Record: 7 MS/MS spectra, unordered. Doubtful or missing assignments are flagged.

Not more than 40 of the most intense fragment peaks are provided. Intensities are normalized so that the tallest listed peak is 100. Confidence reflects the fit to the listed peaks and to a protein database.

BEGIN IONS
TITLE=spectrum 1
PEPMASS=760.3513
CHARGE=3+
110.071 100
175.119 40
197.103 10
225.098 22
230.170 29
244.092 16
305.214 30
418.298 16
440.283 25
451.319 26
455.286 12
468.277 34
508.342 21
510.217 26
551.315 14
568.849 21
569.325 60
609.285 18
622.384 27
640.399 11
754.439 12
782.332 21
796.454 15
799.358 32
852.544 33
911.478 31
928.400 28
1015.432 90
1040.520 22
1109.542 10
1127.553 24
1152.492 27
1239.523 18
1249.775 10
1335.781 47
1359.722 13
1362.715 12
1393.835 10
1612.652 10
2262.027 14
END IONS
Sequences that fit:
1) [+304.2071]-YTVQDESHSEW[+3.9949]VSC[+45.9877]VR (40%)
2) anything else (60%)
Annotated peaks:
110.071,H immonium
175.119,y1
197.103,int. SH-CO
225.098,int. SH
244.092,int. QD
305.214,intact tag
440.283,a1
468.277,b1
510.217,y4
551.315,b2-H2O
569.325,b2
609.285,y5
640.399,a3
782.332,y6-NH3
796.454,b4
799.358,y6
911.478,b5
928.400,y7
1015.432,y8
1040.520,b6
1109.542,b7-H2O
1127.553,b7
1152.492,y9
1239.523,y10

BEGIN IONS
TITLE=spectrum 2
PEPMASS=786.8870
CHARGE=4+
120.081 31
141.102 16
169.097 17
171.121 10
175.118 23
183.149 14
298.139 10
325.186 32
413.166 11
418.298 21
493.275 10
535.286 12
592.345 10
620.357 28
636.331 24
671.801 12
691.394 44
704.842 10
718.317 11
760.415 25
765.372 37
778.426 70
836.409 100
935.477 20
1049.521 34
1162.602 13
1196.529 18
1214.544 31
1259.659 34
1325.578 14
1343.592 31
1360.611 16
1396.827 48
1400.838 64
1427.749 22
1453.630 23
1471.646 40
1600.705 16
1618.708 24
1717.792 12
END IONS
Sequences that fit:
1) [TMTpro]-LSDASPAEDEQFVPAPLNVAETSSSVR plus an aluminium ion in place of three protons (+23.958 Da), site not determined (90%)
Annotated peaks:
120.081,F immonium
141.102,int. PA-CO
169.097,int. PA
175.118,y1
298.139,int. PAE
325.186,int. PLN
418.298,b1
493.275,int. PAPLN
535.286,y5
592.345,int. PAPLNV
620.357,b3
636.331,y6
691.394,b4
760.415,b5-H2O
765.372,y7
778.426,b5
836.409,y8
935.477,y9
1049.521,y10
1162.602,y11
1196.529,b9-H2O
1214.544,b9
1259.659,y12
1325.578,b10-H2O
1343.592,b10
1427.749,y14
1453.630,b11-H2O
1471.646,b11
1600.705,b12-H2O
1618.708,b12
1717.792,b13

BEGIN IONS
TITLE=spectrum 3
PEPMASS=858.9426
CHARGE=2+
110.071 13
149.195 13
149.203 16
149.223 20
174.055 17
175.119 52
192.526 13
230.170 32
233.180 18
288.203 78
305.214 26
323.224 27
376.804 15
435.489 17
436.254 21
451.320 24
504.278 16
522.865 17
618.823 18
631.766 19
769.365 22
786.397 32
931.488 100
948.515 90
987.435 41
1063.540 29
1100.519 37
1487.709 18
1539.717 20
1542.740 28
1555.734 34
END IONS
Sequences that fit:
1) [TMTpro]-GYEDW[Dioxidation]LLSEIR (90%)
Precursor error: +0.9 ppm
Residues the ladder does not order: G1-E3, S8-E9
Annotated peaks:
175.119,y1
288.203,y2
305.214,intact tag
504.278,y4
769.365,b4
931.488,y7-NH3
948.515,y7
987.435,b5
1063.540,y8
1100.519,b6

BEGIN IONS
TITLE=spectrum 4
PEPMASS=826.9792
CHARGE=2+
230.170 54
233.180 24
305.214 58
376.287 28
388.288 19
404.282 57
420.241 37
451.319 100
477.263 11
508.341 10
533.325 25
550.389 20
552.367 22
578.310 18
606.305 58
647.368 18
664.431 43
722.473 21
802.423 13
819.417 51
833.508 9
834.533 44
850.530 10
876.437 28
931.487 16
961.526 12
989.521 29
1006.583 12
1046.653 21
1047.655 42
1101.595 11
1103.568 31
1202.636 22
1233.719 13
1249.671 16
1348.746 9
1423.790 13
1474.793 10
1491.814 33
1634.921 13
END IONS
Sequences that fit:
1) [TMTpro]-VENGDGINVK[TMTpro] (50%)
2) [TMTpro]-VENGDGLNVK[TMTpro] (50%)
The sequence fits with Ile and with Leu.
Annotated peaks, assuming the first:
305.214,intact tag
376.287,a1
404.282,b1
451.319,y1
533.325,b2
550.389,y2
647.368,b3
664.431,y3
819.417,b5
834.533,y5
876.437,b6
961.526,a7
989.521,b7
1006.583,y7
1103.568,b8
1202.636,b9
1249.671,y9

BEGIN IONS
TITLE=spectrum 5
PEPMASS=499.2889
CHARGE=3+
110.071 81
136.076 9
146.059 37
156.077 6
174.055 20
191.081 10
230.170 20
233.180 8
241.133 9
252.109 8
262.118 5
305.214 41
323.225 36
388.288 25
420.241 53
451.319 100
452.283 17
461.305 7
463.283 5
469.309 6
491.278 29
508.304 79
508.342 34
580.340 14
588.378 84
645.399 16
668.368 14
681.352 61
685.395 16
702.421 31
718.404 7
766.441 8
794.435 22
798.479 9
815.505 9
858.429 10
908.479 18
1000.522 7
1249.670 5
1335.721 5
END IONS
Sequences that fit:
1) [TMTpro]-DAW[Trp->Kynurenin]LNHK[TMTpro] (90%)
Precursor error: +0.6 ppm
Residues the ladder does not order: none
Annotated peaks:
110.071,H immonium
252.109,int. NH
262.118,int. AW[Trp->Kynurenin]
305.214,intact tag
420.241,b1
451.319,y1
463.283,a2
491.278,b2
588.378,y2
681.352,b3
685.395,y3-NH3
702.421,y3
766.441,a4
794.435,b4
798.479,y4-NH3
815.505,y4
908.479,b5

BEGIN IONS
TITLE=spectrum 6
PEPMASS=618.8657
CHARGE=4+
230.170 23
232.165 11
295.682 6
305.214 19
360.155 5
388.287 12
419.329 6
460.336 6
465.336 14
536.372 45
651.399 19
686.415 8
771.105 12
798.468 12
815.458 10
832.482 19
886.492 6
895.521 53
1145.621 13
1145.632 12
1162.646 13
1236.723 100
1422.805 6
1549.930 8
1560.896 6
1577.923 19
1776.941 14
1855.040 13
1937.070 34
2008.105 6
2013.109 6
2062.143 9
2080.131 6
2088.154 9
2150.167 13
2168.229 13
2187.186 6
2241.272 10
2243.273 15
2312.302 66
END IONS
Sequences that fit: unidentified

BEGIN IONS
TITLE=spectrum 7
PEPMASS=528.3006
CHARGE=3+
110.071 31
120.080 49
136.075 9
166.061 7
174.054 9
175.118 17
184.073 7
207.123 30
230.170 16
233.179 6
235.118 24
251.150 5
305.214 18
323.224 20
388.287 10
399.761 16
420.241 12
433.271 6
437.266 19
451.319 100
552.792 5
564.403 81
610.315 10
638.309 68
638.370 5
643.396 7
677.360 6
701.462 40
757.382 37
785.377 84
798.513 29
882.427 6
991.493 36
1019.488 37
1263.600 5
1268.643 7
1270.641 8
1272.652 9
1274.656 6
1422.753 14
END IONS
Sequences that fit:
1) [TMTpro]-DW[Dioxidation]FPHIK[TMTpro] (90%)
Precursor error: -0.1 ppm
Residues the ladder does not order: none
Annotated peaks:
110.071,H immonium
120.080,F immonium
207.123,int. PH-CO
235.118,int. PH
251.150,int. HI
305.214,intact tag
399.761,y4^2+
420.241,b1
451.319,y1
564.403,y2
610.315,a2
638.309,b2
701.462,y3
757.382,a3
785.377,b3
798.513,y4
882.427,b4
991.493,a5
1019.488,b5

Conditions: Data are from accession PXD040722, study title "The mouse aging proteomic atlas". Organism(s): Mus musculus. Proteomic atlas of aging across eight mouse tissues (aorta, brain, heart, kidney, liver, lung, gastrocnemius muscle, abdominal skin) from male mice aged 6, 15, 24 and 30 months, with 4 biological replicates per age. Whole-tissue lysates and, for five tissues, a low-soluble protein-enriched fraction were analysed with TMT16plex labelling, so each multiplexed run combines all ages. Digestion: trypsin. Which instrument? Orbitrap Fusion Lumos.